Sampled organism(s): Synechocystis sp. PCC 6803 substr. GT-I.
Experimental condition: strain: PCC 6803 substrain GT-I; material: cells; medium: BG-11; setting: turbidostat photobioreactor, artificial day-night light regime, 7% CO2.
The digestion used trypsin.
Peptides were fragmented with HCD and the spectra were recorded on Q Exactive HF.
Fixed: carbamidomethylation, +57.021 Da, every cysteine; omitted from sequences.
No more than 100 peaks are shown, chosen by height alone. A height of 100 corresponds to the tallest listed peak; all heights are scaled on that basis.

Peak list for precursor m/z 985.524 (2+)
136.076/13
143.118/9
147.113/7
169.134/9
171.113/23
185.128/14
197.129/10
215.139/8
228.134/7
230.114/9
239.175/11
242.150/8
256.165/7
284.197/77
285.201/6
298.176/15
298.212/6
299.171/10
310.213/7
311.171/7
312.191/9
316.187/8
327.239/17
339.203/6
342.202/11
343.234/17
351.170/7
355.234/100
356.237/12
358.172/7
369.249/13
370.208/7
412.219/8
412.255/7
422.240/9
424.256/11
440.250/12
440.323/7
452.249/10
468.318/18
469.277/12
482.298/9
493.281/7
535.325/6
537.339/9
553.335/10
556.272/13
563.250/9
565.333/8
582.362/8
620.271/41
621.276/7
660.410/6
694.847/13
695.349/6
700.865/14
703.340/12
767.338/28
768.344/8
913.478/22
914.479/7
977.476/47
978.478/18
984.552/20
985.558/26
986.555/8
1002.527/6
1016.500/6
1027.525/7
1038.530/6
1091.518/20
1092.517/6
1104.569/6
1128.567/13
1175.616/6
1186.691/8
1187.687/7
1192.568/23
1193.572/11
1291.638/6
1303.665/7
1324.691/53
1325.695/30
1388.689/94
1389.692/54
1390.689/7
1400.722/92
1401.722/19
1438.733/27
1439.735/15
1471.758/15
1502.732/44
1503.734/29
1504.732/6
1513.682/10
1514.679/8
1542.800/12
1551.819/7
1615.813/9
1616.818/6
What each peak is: 147.113 -> y1 +K, 351.170 -> y3 +GM[Oxidation], 563.250 -> y5 +PD, 620.271 -> y6 +G, 767.338 -> y7 +F, 977.476 -> y9 +PI, 1091.518 -> y10 +N, 1192.568 -> y11 +T, 1291.638 -> y12 +V, 1388.689 -> y13 +P, 694.847 -> y13^2, 1502.732 -> y14 +N, 1615.813 -> y15 +I, 171.113 -> b2 +AV, 284.197 -> b3 +L, 355.234 -> b4 +A, 468.318 -> b5 +I, 582.362 -> b6 +N, 556.272 -> y6-CH4SO, 703.340 -> y7-CH4SO, 913.478 -> y9-CH4SO, 1027.525 -> y10-CH4SO, 1128.567 -> y11-CH4SO, 1324.691 -> y13-CH4SO, 1438.733 -> y14-CH4SO, 1551.819 -> y15-CH4SO, 565.333 -> b6-NH3, 1186.691 -> b12-NH3, 143.118 -> a2, 327.239 -> a4, 440.323 -> a5, 169.134 -> internal PV-CO, 185.128 -> internal LA, 197.129 -> internal PV, 228.134 -> internal IN, 298.176 -> internal PVT, 298.212 -> internal LAI, 299.171 -> internal AIN, 311.171 -> internal NPV, 412.219 -> internal NPVT, 412.255 -> internal LAIN, 424.256 -> internal INPV, 285.201 -> b3 isotope, 356.237 -> b4 isotope, 621.276 -> y6 isotope, 695.349 -> y13^2 isotope, 768.344 -> y7 isotope, 914.479 -> y9-CH4SO isotope, 978.478 -> y9 isotope, 1092.517 -> y10 isotope, 1187.687 -> b12-NH3 isotope, 1193.572 -> y11 isotope, 1325.695 -> y13-CH4SO isotope, 1389.692 -> y13 isotope, 1390.689 -> y13 2nd isotope, 1439.735 -> y14-CH4SO isotope, 1503.734 -> y14 isotope, 1504.732 -> y14 2nd isotope, 1616.818 -> y15 isotope
Rank 1: AVLAINPVTNPIFGPDGM[Oxidation]K
Confidence in the match: 0.99
Modifications: oxidation on M18 | Intensity explained: 70% | Cleavages seen: 14 of 18 | From protein: Slr1944 protein (slr1944, P74506) | Position in protein: 393-411 | Species: Synechocystis sp.
Probable co-eluting peptide: TLTIAAPGAASMQLAENALK/2 at m/z 986.03, with 215.139 -> b2, 316.187 -> b3, 1104.569 -> y10, 1175.616 -> y11, 1303.665 -> y13, 1400.722 -> y14, 1471.758 -> y15, 1542.800 -> y16